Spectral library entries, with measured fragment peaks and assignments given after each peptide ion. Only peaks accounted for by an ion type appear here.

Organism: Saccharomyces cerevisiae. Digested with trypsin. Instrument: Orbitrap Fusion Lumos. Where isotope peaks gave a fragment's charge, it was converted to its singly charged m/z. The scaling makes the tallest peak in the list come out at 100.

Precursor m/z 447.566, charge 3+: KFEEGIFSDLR
237.124 4 y4-NH3++
271.177 7 y2-NH3+
288.203 100 y2+
403.231 17 y3+
405.213 4 b3+
490.263 59 y4+
573.267 11 b5-H2O+
591.279 35 b5+
619.322 8 y5-H2O+
637.331 74 y5+
676.367 13 a6+
686.349 6 b6-H2O+
704.362 25 b6+
Estimated probability: 0.99